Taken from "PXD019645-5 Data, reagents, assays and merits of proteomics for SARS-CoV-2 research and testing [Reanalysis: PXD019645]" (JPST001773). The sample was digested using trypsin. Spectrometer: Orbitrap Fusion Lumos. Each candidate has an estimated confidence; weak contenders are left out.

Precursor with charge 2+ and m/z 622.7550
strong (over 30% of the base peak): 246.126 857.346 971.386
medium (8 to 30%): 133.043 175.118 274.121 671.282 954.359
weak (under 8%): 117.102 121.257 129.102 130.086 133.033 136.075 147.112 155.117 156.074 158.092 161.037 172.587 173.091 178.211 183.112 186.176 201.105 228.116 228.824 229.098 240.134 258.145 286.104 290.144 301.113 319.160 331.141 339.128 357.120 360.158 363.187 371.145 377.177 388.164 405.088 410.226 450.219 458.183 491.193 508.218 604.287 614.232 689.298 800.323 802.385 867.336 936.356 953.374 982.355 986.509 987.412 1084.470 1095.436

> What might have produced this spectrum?
* C[+57.0215]INGEYMSDR (very strong)

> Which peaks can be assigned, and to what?
a2+ (246.126); y8+ (971.386); y7+ (857.346); y5+ (671.282); y8-NH3+ (954.359); a1+ (133.043); y1+ (175.118); b2+ (274.121); y4+ (508.218); y3+ (377.177); y9+ (1084.470); y6+ (800.323); internal-NGE (301.113); Y immonium (136.075); y4-NH3+ (491.193); b3+ (388.164); y8-H2O+ (953.374); y2+ (290.144); y1-NH3+ (158.092)

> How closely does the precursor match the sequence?
Expected m/z 622.7554; deviation -0.6 ppm.

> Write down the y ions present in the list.
y1, y2, y3, y4, y5, y6, y7, y8 and y9.

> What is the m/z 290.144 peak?
That's y2+ at m/z 290.144, in other words the last 2 residues (DR), charge 1+.

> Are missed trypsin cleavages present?
No missed cleavages.